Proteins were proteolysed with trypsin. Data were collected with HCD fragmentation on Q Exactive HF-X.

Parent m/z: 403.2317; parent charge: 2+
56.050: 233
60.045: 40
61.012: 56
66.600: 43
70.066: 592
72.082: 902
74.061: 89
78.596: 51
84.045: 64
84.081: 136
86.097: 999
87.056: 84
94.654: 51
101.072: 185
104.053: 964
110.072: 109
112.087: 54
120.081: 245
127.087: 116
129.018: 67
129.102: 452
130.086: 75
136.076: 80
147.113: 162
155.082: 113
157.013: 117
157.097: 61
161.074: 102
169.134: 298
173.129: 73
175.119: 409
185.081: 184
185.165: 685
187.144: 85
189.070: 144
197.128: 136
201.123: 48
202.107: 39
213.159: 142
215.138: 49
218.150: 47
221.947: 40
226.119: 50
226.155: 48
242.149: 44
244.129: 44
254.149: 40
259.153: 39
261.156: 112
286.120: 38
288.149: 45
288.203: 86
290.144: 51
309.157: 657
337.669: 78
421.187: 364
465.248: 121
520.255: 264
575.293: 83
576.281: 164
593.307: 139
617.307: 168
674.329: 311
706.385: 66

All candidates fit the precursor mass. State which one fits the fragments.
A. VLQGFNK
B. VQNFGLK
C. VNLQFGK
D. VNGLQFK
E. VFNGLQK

Selected: A, VLQGFNK.

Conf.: 99%
Ion assignments: 72.082 = immonium V, 84.045 = immonium Q-NH3, 84.081 = immonium K-NH3, 86.097 = immonium L/I, 87.056 = immonium N, 101.072 = immonium Q, 120.081 = immonium F, 129.102 = y1-H2O, 130.086 = y1-NH3, 147.113 = y1, 185.165 = a2, 213.159 = b2, 244.129 = y2-NH3, 261.156 = y2, 465.248 = y4, 576.281 = y5-NH3, 593.307 = y5, 706.385 = y6